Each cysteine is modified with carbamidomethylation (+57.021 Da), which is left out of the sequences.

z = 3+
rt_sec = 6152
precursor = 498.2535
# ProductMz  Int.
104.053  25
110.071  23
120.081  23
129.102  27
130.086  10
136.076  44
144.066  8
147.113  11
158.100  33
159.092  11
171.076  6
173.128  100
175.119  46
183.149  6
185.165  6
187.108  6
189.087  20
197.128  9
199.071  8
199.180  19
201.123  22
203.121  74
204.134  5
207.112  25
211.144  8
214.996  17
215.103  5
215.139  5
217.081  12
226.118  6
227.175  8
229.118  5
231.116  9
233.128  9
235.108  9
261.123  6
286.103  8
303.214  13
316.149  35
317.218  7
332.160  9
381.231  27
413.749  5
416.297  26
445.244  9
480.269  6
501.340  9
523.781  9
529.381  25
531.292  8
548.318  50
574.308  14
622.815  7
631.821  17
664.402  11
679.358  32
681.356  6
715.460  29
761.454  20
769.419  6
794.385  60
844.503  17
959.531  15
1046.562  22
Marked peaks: {"175.12": "y1 +R", "303.21": "y2 +K", "416.30": "y3 +L", "529.38": "y4 +I", "715.46": "y5 +W", "844.50": "y6 +E", "959.53": "y7 +D", "480.27": "y7^2", "1046.56": "y8 +S", "523.78": "y8^2", "574.31": "y9^2 +T", "631.82": "y10^2 +D", "681.36": "y11^2 +V", "231.12": "b2 +MV", "413.75": "y6-H2O^2", "622.82": "y10-H2O^2", "203.12": "a2", "316.15": "internal VDT", "104.05": "M immonium", "159.09": "W immonium"}
Candidate: MVDTSDEWILKR, probability 0.99
Elemental formula: C65H105N17O21S
Theoretical neutral mass: 1491.7392 Da
Explained intensity: 35%
Backbone bonds with an ion: 11 of 11
Measured neutral mass: 1491.739 Da
Order taken from the database: none

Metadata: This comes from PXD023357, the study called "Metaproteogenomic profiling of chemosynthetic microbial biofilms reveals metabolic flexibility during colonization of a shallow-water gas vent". Conditions of this sample: organism: microbial mat metagenome (Epsilon- and Gammaproteobacteria); material: filamentous microbial biofilm; setting: shallow-water marine gas vent, about 3 m depth; extract: total protein, Laemmli buffer and urea, in-gel trypsin digest; method: label-free nanoLC-MS/MS, C18, Q Exactive HF, data-dependent acquisition. Enzyme: trypsin.